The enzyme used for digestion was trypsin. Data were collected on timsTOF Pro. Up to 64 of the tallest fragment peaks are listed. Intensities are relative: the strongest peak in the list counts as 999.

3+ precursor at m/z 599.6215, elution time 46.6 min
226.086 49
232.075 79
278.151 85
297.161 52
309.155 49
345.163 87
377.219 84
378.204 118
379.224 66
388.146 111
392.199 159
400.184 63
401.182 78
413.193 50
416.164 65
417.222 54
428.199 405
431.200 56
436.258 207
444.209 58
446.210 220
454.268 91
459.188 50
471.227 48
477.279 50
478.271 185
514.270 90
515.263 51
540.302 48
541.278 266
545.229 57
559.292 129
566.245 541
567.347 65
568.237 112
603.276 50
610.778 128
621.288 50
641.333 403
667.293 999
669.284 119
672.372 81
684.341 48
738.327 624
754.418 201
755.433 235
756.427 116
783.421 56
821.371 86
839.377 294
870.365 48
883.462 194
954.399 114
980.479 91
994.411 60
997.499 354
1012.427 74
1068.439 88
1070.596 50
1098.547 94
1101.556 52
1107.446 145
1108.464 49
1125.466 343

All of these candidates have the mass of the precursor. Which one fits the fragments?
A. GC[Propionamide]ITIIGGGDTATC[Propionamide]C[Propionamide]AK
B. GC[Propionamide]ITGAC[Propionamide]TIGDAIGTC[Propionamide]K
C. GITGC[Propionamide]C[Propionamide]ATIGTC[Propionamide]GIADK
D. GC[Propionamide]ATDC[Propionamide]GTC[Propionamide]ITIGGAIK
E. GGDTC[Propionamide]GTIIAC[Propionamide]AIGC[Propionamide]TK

Chosen: A (GC[Propionamide]ITIIGGGDTATC[Propionamide]C[Propionamide]AK).

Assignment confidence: confident
Marked peaks: b2 at 232.075, b3 at 345.163, y3 at 392.199, b4-18 at 428.199, b4 at 446.210, b5-18 at 541.278, b5 at 559.292, y4 at 566.245, y12-18^2 at 610.778, y5 at 667.293, b6 at 672.372, y6 at 738.327, y7-18 at 821.371, y7 at 839.377, y8 at 954.399, y9-17 at 994.411, y10 at 1068.439, y11-18 at 1107.446, y11 at 1125.466